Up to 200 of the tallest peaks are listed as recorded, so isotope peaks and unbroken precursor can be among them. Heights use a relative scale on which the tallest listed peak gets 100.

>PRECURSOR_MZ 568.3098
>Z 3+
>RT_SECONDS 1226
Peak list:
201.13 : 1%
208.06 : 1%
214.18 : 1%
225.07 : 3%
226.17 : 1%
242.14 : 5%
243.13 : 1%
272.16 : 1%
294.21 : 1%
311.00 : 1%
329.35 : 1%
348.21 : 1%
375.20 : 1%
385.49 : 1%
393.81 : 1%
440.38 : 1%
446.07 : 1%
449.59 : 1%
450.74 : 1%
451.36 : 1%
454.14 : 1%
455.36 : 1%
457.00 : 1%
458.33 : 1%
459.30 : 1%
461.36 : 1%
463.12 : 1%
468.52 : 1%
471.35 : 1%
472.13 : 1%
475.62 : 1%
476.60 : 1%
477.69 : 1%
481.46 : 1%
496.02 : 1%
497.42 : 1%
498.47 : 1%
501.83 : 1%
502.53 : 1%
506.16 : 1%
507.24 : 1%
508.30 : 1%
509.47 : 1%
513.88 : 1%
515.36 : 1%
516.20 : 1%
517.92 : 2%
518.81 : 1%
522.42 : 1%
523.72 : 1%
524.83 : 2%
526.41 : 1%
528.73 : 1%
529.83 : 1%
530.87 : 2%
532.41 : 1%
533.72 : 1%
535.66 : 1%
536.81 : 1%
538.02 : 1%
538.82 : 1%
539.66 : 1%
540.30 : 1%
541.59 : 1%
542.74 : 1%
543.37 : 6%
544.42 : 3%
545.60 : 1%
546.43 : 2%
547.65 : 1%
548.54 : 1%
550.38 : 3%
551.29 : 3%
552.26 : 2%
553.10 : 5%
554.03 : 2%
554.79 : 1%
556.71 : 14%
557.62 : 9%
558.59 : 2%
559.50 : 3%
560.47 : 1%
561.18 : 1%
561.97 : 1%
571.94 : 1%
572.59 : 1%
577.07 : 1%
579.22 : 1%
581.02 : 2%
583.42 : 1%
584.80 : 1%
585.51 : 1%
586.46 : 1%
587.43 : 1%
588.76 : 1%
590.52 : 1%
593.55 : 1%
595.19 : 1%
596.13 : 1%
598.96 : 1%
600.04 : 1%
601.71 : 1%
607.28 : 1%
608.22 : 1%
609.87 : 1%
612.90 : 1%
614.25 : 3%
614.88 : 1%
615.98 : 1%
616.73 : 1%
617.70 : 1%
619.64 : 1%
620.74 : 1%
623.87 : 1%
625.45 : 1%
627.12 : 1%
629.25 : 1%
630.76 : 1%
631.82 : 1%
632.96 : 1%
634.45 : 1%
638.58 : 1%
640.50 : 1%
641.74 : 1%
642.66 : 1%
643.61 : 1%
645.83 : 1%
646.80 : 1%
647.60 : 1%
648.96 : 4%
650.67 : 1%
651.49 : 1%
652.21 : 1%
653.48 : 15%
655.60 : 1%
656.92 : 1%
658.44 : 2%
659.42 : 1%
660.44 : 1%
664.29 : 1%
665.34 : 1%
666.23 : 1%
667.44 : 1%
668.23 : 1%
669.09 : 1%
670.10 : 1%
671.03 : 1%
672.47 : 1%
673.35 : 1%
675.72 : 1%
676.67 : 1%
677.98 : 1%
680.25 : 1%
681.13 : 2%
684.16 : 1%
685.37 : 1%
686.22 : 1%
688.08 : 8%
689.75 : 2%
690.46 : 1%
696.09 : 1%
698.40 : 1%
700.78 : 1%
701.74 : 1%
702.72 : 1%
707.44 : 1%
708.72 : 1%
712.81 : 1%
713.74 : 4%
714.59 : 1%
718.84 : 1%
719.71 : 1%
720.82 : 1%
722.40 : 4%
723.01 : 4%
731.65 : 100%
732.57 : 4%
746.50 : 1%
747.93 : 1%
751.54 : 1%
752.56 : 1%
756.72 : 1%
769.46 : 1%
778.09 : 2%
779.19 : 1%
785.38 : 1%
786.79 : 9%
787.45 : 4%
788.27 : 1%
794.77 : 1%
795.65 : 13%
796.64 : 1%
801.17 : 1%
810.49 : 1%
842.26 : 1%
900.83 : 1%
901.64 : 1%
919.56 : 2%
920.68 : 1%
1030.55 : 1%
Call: IQSFLTINKDPAGGNK (very high)
Chemical formula: C75H123N21O24
Explained intensity: 40%
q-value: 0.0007
Protein's organism: Mesomycoplasma hyopneumoniae
Assignments:
b2 242.14
y6 543.37
y6 13C 544.42
y12 2+ 614.25
y13 2+ 688.08
y14 2+ 731.65
y15 2+ 795.65

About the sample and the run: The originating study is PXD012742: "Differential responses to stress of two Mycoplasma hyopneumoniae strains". Species listed for the study: Mesomycoplasma hyopneumoniae J and Mesomycoplasma hyopneumoniae 7448. Conditions of this sample: strain: 7448; treatment: control (no stress). Digestion: trypsin. The instrument was LTQ Orbitrap Elite, and the fragmentation method was CID. Low-resolution MS/MS; allow 0.5 m/z on fragment masses.